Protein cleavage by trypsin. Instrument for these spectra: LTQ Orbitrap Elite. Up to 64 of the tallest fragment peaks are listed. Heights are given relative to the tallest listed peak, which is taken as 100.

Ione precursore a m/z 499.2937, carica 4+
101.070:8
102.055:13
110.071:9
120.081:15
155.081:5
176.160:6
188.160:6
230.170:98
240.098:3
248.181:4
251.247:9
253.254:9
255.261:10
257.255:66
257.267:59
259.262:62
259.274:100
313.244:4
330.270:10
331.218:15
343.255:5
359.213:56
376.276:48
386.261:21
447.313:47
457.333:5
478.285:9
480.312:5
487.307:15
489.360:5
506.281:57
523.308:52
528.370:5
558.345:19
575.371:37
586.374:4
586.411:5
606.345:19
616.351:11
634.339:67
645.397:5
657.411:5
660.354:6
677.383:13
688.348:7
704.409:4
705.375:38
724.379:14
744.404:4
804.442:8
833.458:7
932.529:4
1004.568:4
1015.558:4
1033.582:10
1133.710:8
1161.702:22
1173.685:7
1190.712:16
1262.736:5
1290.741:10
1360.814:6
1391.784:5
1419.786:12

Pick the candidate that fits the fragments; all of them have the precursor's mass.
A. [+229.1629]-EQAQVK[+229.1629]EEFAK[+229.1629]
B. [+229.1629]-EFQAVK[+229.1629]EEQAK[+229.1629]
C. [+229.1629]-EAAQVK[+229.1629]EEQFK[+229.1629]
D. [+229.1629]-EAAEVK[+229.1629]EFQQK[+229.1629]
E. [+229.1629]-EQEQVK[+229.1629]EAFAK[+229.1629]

The answer is B, [+229.1629]-EFQAVK[+229.1629]EEQAK[+229.1629].

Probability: 99%
Peak assignments:
m/z 376.276: y1
m/z 447.313: y2
m/z 575.371: y3
m/z 704.409: y4
m/z 833.458: y5
m/z 1190.712: y6
m/z 645.397: y7²⁺
m/z 1360.814: y8
m/z 359.213: b1
m/z 506.281: b2
m/z 634.339: b3
m/z 705.375: b4
m/z 804.442: b5
m/z 1161.702: b6
m/z 1290.741: b7
m/z 1419.786: b8
m/z 558.345: y3-NH3
m/z 1173.685: y6-NH3
m/z 688.348: b4-NH3
m/z 331.218: a1
m/z 478.285: a2
m/z 606.345: a3
m/z 677.383: a4
m/z 1133.710: a6
m/z 1391.784: a8
m/z 457.333: internal VK[+229.1629]
m/z 487.307: internal K[+229.1629]E
m/z 528.370: internal AVK[+229.1629]
m/z 586.374: internal VK[+229.1629]E
m/z 616.351: internal K[+229.1629]EE
m/z 657.411: internal AVK[+229.1629]E
m/z 744.404: internal K[+229.1629]EEQ
m/z 101.070: imm. Q
m/z 102.055: imm. E
m/z 120.081: imm. F
m/z 230.170: whole tag